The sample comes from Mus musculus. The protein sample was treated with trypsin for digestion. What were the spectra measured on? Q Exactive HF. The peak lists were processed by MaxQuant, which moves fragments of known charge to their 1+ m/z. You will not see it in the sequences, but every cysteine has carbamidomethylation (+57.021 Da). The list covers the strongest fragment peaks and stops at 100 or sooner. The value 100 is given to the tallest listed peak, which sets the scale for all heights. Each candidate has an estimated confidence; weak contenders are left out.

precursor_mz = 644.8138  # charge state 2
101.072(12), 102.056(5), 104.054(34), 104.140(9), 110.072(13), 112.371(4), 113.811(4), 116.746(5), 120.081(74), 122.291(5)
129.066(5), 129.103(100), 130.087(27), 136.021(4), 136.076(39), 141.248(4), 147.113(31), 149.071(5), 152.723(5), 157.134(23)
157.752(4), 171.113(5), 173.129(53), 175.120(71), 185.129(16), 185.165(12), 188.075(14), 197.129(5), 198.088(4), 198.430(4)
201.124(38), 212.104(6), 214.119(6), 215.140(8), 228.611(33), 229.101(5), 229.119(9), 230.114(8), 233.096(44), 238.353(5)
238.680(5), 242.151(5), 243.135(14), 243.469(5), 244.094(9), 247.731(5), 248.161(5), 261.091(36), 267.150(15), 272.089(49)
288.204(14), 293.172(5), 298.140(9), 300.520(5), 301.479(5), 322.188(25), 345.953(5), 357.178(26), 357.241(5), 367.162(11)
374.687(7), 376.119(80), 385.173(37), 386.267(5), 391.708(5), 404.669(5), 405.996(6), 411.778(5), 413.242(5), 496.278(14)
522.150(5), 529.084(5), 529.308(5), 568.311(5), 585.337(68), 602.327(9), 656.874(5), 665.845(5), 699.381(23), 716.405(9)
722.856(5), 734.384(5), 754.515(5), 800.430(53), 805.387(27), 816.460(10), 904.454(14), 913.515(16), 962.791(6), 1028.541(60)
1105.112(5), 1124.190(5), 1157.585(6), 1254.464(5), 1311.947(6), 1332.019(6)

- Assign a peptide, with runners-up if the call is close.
  - MEDLTNPEAIR, probability 99%

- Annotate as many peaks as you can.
  102.056 -> Imm-E, 104.054 -> Imm-M, 175.120 -> y1, 233.096 -> a2, 261.091 -> b2, 288.204 -> y2, 293.172 -> y5(2+), 298.140 -> internal PEA, 376.119 -> b3, 568.311 -> y5-17, 585.337 -> y5, 699.381 -> y6, 800.430 -> y7, 913.515 -> y8, 1028.541 -> y9, 1157.585 -> y10